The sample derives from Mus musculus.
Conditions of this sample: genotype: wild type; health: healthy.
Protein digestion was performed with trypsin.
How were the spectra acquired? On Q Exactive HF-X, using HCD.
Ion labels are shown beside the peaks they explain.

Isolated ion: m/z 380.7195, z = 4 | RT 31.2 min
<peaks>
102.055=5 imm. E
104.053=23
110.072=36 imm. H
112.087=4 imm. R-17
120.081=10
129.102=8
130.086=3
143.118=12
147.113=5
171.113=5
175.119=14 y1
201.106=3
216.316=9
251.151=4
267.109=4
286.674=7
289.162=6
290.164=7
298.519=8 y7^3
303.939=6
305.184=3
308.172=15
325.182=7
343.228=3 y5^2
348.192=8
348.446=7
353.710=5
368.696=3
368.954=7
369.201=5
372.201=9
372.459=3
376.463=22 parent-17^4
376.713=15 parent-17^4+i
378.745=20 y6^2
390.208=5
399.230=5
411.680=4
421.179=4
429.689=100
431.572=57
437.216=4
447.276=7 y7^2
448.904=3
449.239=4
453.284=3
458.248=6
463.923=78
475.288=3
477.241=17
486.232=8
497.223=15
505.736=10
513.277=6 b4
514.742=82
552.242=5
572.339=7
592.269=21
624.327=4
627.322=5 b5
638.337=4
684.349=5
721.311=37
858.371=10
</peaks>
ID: RLENNHAQLLRR - 0.99
Chemical formula: C63H110N26O18
Calculated mass: 1518.8491 Da
Explained intensity: 17%
Bonds covered: 5 of 11
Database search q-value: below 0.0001
Protein's organism: Mus musculus
Neutral mass: 1518.849 Da
Residues the ladder does not order: R1-N4, Q8-R11
Further peaks fit a co-eluting peptide: LGIHEDSTNR, 3+, precursor 381.19. Ions: 171.113: b2, 289.162: y2, 390.208: y3, 477.241: y4, 592.269: y5, 721.311: y6, 858.371: y7